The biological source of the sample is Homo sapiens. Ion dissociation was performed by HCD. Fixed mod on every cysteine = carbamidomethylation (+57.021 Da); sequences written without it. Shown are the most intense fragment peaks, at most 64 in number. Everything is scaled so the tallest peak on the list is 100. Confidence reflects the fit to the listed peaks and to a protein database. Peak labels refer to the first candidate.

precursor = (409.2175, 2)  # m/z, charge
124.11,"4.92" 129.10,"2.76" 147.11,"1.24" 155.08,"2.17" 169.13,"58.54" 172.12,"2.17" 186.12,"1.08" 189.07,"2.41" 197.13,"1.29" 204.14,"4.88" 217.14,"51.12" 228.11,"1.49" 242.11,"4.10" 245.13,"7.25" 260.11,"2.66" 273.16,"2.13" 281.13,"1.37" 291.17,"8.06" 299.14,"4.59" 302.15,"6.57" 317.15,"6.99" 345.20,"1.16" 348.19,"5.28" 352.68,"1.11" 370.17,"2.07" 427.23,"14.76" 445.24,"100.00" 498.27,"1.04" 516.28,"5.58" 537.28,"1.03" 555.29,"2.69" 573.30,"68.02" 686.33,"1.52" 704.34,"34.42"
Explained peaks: y1 147.11 | y2 204.14 | y3 291.17 | y4 348.19 | y5 445.24 | y6 516.28 | y7 573.30 | y8 704.34 | y8(2+) 352.68 | b2 245.13 | b3 302.15 | y1-H2O 129.10 | y2-H2O 186.12 | y3-H2O 273.16 | y5-H2O 427.23 | y6-H2O 498.27 | y7-H2O 555.29 | y8-H2O 686.33 | a2 217.14 | internal-PG 155.08 | internal-MG 189.07 | internal-PGS 242.11 | internal-MGA 260.11 | internal-PGSG 299.14
Best hit: IMGAPGSGK - 0.99
Modified residues: none
Theoretical neutral mass: 816.4164 Da
Error: +5.0 ppm
Matched intensity: 81%
Protein match: GTP:AMP phosphotransferase AK3, mitochondrial (AK3, Q9UIJ7)
Position in protein: 12-20
Taxon: Homo sapiens
Order not fixed by the main ion series: none